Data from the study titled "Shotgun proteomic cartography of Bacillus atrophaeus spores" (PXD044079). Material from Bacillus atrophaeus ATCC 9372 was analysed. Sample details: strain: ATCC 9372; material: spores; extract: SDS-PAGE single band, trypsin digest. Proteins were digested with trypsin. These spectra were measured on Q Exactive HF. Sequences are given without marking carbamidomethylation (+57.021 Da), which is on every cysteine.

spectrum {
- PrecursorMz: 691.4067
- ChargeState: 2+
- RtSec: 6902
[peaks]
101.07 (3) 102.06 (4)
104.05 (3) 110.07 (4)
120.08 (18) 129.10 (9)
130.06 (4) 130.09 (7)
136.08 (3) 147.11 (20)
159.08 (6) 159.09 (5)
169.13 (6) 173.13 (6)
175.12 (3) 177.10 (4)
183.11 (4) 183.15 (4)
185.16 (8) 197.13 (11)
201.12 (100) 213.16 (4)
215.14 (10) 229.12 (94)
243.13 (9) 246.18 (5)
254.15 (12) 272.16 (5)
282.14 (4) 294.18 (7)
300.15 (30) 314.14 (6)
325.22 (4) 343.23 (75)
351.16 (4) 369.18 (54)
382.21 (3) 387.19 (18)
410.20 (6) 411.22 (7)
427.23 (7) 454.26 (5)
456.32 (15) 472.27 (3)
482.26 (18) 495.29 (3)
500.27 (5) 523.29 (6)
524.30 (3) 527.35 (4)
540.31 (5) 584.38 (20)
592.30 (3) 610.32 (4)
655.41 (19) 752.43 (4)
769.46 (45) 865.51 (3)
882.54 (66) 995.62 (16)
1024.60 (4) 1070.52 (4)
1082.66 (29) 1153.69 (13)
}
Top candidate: DLASILNAGALPVK (confidence 99%)
PTMs: none; Calculated mass: 1380.7977 Da; Matched intensity: 80%; Bond coverage: 12 of 13; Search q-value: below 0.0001
Explained peaks: 201.12 -> a2; 229.12 -> b2; 343.23 -> y3; 882.54 -> y9; 369.18 -> b4-H2O; 769.46 -> y8; 300.15 -> b3; 1082.66 -> y11; 147.11 -> y1; 584.38 -> y6; 655.41 -> y7; 482.26 -> b5-H2O; 387.19 -> b4; 995.62 -> y10; 456.32 -> y4; 1153.69 -> y12; 197.13 -> int PV; 129.10 -> y1-H2O; 130.09 -> y1-NH3; 314.14 -> int NAGA; 169.13 -> int PV-CO; 159.08 -> int AS; 246.18 -> y2; 500.27 -> b5; 272.16 -> a3; 752.43 -> y8-NH3; 325.22 -> y3-H2O; 527.35 -> y5; 282.14 -> b3-H2O; 472.27 -> a5; 865.51 -> y9-NH3